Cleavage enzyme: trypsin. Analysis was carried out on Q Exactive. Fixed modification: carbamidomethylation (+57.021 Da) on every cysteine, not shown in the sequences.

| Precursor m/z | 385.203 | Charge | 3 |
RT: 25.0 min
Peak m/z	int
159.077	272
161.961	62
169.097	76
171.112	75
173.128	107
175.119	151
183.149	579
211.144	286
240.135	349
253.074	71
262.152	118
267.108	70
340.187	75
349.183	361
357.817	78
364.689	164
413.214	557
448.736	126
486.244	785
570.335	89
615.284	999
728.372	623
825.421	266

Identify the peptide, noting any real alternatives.
GTVAPLEHSSR, confident, 99%

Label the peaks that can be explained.
175.119 y1, 262.152 y2, 349.183 y3, 486.244 y4, 615.284 y5, 728.372 y6, 364.689 y6²⁺, 825.421 y7, 413.214 y7²⁺, 448.736 y8²⁺, 159.077 b2, 240.135 b3-H2O, 169.097 int(AP), 171.112 int(VA), 183.149 int(PL-CO), 211.144 int(PL), 267.108 int(EH), 340.187 int(PLE)

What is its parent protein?
transketolase (TKT1, B8BQU3, Thalassiosira pseudonana), residues 553 to 563.

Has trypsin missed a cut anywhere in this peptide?
None were missed.

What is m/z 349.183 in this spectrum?
The peak at m/z 349.183 belongs to y3, i.e. the last 3 residues (SSR), charge 1+.

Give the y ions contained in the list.
y1, y2, y3, y4, y5, y6, y7 and y8.